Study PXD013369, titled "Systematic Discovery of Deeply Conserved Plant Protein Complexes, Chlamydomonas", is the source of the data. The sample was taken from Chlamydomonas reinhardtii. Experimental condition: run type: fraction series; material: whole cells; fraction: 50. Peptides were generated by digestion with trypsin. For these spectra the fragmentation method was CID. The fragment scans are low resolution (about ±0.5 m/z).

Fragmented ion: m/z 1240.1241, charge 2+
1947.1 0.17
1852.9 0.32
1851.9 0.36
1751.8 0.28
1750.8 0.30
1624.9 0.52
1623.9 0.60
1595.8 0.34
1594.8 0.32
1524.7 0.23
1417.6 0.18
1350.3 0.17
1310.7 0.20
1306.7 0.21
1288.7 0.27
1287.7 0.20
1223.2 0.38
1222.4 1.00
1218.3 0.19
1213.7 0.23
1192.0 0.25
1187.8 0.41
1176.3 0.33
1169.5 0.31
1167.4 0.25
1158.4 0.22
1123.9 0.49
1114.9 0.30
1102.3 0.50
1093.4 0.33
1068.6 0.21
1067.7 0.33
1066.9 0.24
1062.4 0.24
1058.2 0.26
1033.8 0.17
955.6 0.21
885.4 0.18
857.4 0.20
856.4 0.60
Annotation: y8 = 856.4, y8 M+1 = 857.4, b8 = 885.4, y9 = 955.6, y19^2 = 1033.8, y10 = 1068.6, y20^2 = 1102.3, b21^2 = 1167.4, y11 = 1169.5, y12-H2O = 1288.7, y12 = 1306.7, b11 = 1310.7, y13-NH3 = 1417.6, b13 = 1524.7, y14 = 1594.8, y14 M+1 = 1595.8, b14 = 1623.9, b14 M+1 = 1624.9, y16 = 1750.8, y16 M+1 = 1751.8, y17 = 1851.9, y17 M+1 = 1852.9, b17 = 1947.1
Peptide: LYHTLTGVC[Carbamidomethyl]QHTLVGHEGEISK
Confidence: 99%
Modified residues: carbamidomethylation on C9
Molecular formula: C108H171N31O34S
Precursor error: +0.4 ppm
Intensity explained: 55%
Backbone bonds with an ion: 12 of 21
Neutral mass: 2478.234 Da